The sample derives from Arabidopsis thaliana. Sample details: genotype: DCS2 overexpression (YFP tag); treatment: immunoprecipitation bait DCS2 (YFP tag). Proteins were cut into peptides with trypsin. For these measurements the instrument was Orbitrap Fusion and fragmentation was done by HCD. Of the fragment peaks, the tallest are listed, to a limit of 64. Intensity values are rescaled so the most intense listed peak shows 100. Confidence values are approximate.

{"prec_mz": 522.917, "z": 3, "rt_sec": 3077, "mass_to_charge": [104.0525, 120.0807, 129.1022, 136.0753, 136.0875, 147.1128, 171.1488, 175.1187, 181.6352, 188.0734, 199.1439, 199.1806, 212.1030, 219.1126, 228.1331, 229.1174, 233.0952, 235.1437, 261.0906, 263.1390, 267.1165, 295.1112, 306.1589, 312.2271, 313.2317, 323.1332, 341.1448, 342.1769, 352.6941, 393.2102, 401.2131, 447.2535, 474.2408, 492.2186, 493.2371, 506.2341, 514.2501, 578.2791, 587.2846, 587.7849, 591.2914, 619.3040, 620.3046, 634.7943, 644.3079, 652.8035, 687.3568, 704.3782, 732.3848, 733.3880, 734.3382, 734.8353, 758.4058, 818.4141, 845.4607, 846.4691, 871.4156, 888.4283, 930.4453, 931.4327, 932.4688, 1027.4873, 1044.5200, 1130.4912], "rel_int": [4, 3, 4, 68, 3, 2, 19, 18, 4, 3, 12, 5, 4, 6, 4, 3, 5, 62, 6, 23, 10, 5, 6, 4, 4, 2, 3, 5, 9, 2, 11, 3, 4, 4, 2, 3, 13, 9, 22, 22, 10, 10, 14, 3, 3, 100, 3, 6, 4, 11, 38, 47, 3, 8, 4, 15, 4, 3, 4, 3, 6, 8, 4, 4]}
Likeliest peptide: VYMEPNEFRPER
Conf.: 99%
Modifications: none
Formula: C69H103N19O21S
Calculated monoisotopic mass: 1565.7297 Da
Explained intensity: 72%
Backbone bonds with an ion: 8 of 11
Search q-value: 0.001
Residues whose order the peaks leave open: N6-E7, F8-R9, P10-E11
Matched peaks:
Imm-M	104.05
Imm-F	120.08
Imm-Y	136.08
y1+	175.12
internal PN	212.10
internal ME-CO	233.10
a2+	235.14
internal ME	261.09
b2+	263.14
internal YM-CO	267.12
internal YM	295.11
internal EPN-H2O	323.13
internal EPN	341.14
y5++	352.69
y3+	401.21
y7++	474.24
y8-NH3++	514.25
y9-H2O++	578.28
y9++	587.28
y9++ iso1	587.78
y10++	652.80
y5-NH3+	687.36
y5+	704.38
y11++	734.34
y11++ iso1	734.84
y7-NH3+	930.45
y8-NH3+	1027.49
y8+	1044.52
Likely co-fragmented peptide: VVLIGDSGVGK (2+), giving y1+ 147.11, b2+ 199.14, b3+ 312.23, y5+ 447.25, y7+ 619.30, y8+ 732.38